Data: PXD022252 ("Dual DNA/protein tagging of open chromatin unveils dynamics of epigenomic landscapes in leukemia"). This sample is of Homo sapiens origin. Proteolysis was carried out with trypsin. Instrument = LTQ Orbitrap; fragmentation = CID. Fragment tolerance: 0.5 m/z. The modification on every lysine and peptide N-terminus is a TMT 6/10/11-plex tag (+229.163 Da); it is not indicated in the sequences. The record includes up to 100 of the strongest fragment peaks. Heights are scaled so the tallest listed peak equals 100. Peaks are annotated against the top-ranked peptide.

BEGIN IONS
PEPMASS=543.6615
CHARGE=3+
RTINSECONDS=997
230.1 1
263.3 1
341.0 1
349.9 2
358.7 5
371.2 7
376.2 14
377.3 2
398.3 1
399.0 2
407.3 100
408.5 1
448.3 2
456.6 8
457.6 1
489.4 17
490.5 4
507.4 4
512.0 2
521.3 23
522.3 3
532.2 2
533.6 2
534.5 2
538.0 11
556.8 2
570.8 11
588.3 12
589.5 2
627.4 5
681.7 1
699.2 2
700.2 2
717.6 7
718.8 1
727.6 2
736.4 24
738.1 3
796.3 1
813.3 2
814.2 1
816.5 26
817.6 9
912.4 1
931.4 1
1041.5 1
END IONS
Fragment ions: y1 +K (376.2), y2 +L (489.4), y3 +V (588.3), y4 +E (717.6), y5 +V (816.5), b5^2+ (407.3), b6^2+ +V (456.6), b8^2+ +EV (570.8), b9^2+ +L (627.4), b7^2+ or y7-H2O^2+ (521.3), prec-H2O^3+ (538.0), y1 isotope (377.3), y2 isotope (490.5), y3 isotope (589.5), y5 isotope (817.6)
Peptide: RSPQDVEVLK
Confidence: 0.99
Other possibilities: none found
PTMs: only the fixed ones; Calculated monoisotopic mass: 1627.9663 Da; Bond coverage: 5 of 9; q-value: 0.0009; Protein's organism: Homo sapiens; Measured neutral mass: 1627.963 Da